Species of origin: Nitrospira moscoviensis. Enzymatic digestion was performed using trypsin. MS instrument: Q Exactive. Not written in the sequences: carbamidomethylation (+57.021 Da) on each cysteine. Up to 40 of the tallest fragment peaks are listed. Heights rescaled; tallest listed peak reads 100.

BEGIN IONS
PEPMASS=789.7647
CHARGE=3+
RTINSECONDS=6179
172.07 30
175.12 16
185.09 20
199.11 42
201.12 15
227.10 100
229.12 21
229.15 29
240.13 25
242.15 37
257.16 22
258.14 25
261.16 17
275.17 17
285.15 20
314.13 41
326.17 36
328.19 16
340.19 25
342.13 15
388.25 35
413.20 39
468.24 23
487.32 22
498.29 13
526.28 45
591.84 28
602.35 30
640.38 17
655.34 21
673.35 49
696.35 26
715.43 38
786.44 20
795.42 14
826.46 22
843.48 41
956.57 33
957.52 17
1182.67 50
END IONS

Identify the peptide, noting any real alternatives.
SPEVLFLGNIDPELQLDVLQK
Match confidence: very high, 99%

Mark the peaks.
275.17 (y2), 388.25 (y3), 487.32 (y4), 602.35 (y5), 715.43 (y6), 843.48 (y7), 956.57 (y8), 1182.67 (y10), 591.84 (y10(2+)), 185.09 (b2), 314.13 (b3), 413.20 (b4), 526.28 (b5), 673.35 (b6), 786.44 (b7), 257.16 (y2-18), 258.14 (y2-17), 826.46 (y7-17), 655.34 (b6-18), 498.29 (a5), 172.07 (int GN), 199.11 (int PE-28), 201.12 (int EV-28), 227.10 (int PE), 229.12 (int EV), 242.15 (int LQ), 261.16 (int LF), 285.15 (int LGN), 326.17 (int PEV), 328.19 (int LDV), 340.19 (int PEL), 342.13 (int DPE), 468.24 (int PELQ), 696.35 (int PELQLD)

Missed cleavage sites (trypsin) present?
None.